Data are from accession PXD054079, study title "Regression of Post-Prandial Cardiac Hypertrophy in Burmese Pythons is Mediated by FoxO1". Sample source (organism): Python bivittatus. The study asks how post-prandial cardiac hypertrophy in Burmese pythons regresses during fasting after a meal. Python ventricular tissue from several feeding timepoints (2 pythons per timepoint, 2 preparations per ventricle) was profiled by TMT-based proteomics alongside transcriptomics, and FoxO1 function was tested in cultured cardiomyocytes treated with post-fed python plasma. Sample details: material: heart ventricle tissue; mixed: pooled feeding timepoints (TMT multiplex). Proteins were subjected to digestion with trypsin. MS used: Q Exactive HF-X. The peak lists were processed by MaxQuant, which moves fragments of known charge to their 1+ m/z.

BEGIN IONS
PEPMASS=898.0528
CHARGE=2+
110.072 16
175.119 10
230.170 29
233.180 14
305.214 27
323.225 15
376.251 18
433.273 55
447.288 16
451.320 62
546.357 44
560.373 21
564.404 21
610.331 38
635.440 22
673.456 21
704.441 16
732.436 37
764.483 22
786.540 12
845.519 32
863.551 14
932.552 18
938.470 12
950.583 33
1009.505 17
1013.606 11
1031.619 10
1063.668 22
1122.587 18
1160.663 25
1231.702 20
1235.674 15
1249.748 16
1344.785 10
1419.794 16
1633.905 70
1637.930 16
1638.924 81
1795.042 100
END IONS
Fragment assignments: y1 +K(tmtpro) 451.320, y2 +L 564.404, y3 +A 635.440, y4 +E 764.483, y5 +V 863.551, y6 +S 950.583, y7 +L 1063.668, y8 +W 1249.748, b1 +(tmtpro)-Q 433.273, b2 +L 546.357, b3 +W 732.436, b4 +L 845.519, b5 +S 932.552, b6 +V 1031.619, b7 +E 1160.663, b8 +A 1231.702, b9 +L 1344.785, b6-H2O 1013.606, a3 704.441, cleaved tag 305.214
Possible peptides:
- (tmtpro)-QLWLSVEALK(tmtpro), probability 99%
Mods: a TMTpro tag on the N-terminus and a TMTpro tag on K10
Elemental formula: C72[13C]14H141N15[15N]4O21
Calculated monoisotopic mass: 1794.0901 Da
Mass error: +0.6 ppm
Share of listed intensity explained: 48%
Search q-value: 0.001
Species: Python bivittatus
Cleavage: one end was not made by the enzyme
Residues the ladder does not order: none